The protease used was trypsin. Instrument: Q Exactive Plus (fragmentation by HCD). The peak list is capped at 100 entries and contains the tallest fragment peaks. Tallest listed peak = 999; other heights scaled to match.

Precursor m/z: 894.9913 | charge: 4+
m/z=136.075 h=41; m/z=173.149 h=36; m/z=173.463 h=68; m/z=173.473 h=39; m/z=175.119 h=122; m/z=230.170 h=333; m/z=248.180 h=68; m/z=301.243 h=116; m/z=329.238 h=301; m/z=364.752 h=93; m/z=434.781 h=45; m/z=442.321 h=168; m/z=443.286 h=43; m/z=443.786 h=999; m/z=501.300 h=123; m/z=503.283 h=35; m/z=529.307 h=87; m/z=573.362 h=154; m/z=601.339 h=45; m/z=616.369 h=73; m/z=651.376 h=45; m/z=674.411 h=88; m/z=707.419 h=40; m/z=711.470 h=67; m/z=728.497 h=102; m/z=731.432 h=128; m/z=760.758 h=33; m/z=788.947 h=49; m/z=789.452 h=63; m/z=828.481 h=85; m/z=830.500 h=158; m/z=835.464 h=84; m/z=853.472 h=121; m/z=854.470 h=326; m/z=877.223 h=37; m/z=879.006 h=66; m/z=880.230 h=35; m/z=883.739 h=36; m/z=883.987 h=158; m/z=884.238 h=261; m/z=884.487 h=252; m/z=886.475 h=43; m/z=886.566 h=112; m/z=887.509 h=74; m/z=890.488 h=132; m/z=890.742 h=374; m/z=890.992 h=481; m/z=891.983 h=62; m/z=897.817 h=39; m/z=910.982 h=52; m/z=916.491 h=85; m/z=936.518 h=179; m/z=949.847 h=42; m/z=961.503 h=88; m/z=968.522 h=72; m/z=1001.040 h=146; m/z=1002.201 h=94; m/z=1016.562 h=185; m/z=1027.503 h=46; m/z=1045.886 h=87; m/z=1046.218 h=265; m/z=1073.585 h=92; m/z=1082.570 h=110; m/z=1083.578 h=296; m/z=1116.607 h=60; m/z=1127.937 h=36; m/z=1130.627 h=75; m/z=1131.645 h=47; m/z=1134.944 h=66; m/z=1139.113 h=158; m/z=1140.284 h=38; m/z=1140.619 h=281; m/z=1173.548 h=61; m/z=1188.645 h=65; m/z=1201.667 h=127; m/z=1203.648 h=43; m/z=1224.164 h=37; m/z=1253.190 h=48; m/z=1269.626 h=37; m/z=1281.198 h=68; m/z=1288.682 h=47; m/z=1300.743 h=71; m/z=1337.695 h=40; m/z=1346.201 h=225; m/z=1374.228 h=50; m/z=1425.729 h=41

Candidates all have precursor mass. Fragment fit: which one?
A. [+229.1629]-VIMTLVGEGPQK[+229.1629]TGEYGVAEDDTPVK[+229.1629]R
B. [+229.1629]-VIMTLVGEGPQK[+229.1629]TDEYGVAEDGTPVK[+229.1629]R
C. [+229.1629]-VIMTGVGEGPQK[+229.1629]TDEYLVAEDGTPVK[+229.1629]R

C. Count of matched b and y ions: 17 for A, 26 for B and 43 for C.

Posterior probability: 99%
Annotated peaks: imm. Y 136.075, y1 175.119, intact tag 230.170, a1 301.243, b1 329.238, y4 2+ 364.752, y6-H2O 2+ 434.781, b2 442.321, y6 2+ 443.786, y7 2+ 501.300, b3 573.362, y9 2+ 601.339, b4 674.411, y11 2+ 707.419, y4-NH3 711.470, y4 728.497, b5 731.432, y12 2+ 788.947, y12 2+ M+1 789.452, b12 2+ 828.481, b6 830.500, y18 3+ 835.464, y13 2+ 853.472, y19 3+ 854.470, b13 2+ 879.006, y6 886.566, parent-H2O 4+ 890.488, parent-NH3 4+ 890.742, parent-NH3 4+ M+1 890.992, y14 2+ 910.982, y21 3+ 916.491, b14 2+ 936.518, y15 2+ 961.503, y23 3+ 968.522, b15 2+ 1001.040, y24 3+ 1002.201, b8 1016.562, y25 3+ 1045.886, y25 3+ M+1 1046.218, b9 1073.585, b16 2+ 1082.570, y26 3+ 1083.578, y8 1130.627, b26 3+ 1134.944, b17 2+ 1139.113, b18 2+ 1188.645, y9 1201.667, b19 2+ 1224.164, y19 2+ 1281.198, b20 2+ 1288.682, y10 1300.743, b21-NH3 2+ 1337.695, b21 2+ 1346.201, y21 2+ 1374.228